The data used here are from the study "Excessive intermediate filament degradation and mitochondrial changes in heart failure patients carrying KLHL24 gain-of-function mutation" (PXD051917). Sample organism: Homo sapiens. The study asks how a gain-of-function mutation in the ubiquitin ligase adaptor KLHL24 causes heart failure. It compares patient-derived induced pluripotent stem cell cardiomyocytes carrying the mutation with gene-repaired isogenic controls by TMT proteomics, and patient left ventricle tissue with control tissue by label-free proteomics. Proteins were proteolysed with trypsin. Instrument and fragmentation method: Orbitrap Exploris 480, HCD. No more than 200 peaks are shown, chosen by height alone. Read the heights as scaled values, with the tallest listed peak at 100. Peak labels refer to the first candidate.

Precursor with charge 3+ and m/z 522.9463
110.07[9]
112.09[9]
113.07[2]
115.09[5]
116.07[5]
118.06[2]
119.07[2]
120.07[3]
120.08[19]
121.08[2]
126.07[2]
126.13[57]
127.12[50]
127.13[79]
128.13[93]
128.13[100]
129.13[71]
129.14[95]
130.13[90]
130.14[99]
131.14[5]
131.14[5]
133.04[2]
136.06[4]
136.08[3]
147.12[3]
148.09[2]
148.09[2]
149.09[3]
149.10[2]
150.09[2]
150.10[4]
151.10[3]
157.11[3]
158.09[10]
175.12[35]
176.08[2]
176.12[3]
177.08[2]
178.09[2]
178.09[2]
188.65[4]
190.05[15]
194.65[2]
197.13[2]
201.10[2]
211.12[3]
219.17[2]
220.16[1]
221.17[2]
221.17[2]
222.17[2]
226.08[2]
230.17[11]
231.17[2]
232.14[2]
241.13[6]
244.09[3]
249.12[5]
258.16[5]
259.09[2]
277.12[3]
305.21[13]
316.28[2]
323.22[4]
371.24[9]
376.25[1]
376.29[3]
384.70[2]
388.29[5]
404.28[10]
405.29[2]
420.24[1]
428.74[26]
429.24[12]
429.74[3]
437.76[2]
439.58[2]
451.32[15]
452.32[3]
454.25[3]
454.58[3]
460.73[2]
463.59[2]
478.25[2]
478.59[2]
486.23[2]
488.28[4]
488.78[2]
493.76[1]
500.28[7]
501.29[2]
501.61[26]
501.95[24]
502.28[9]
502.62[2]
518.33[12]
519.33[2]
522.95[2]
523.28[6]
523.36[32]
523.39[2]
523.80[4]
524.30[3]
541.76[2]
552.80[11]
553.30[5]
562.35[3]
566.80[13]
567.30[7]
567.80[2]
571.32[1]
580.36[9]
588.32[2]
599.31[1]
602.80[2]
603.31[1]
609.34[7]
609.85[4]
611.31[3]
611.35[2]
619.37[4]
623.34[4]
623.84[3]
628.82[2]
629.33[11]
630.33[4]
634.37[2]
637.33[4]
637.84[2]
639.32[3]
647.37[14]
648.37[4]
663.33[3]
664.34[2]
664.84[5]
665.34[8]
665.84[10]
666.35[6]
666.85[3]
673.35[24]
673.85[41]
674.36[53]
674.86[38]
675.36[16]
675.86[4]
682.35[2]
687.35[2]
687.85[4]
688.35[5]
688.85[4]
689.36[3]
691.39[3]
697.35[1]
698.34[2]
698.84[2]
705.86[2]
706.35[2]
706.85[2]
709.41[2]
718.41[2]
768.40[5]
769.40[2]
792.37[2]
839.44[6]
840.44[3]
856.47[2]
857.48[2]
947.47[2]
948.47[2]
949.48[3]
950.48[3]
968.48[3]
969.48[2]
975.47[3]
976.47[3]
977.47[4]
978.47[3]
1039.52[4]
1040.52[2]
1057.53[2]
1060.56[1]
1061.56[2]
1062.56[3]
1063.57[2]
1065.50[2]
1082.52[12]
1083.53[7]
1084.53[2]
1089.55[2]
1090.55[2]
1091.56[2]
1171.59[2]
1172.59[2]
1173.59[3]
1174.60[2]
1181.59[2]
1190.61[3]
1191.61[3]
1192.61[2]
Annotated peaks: R-NH3 immonium (112.09), tag reporter (126.13), tag reporter (127.12), tag reporter (127.13), tag reporter (128.13), tag reporter (128.13), tag reporter (129.13), tag reporter (129.14), tag reporter (130.13), tag reporter (130.14), tag reporter (131.14), tag reporter (131.14), y1-H2O+ (157.11), y1-NH3+ (158.09), y1+ (175.12), y1+ iso1 (176.12), y2-CH4SO+ (258.16), whole tag (305.21), y3-CH4SO+ (371.24), a1+ (376.29), b1+ (404.28), b1+ iso1 (405.29), y7-CH4SO++ (428.74), y7-CH4SO++ iso1 (429.24), y7-CH4SO++ iso2 (429.74), b5++ (437.76), y7++ (460.73), b6-NH3++ (493.76), y4-CH4SO+ (500.28), y4-CH4SO+ iso1 (501.29), precursor-CH4SO+++ (501.61), precursor-CH4SO+++ iso1 (501.95), precursor-CH4SO+++ iso2 (502.28), precursor-CH4SO+++ iso3 (502.62), b2+ (518.33), b2+ iso1 (519.33), precursor+++ (522.95), b7++ (566.80), b7++ iso1 (567.30), b7++ iso2 (567.80), a3+ (619.37), b8++ (623.34), b8++ iso1 (623.84), y5-CH4SO+ (629.33), y5-CH4SO+ iso1 (630.33), b3+ (647.37), b3+ iso1 (648.37), b9-H2O++ (687.85), b9-H2O++ iso1 (688.35), b9-H2O++ iso2 (688.85), b9-H2O++ iso3 (689.36), b4+ (718.41), y7-CH4SO+ (856.47), y7-CH4SO+ iso1 (857.48)
Putative IDs:
  (tmtpro)-VNEAREELM(ox)R (0.99)
PTMs: a TMTpro tag on the N-terminus and oxidation on M9
Precursor mass error: +0.9 ppm
Matched intensity: 62%
Bonds covered: 8 of 9
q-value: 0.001
Precursor neutral mass: 1565.817 Da
Residues the ladder does not order: none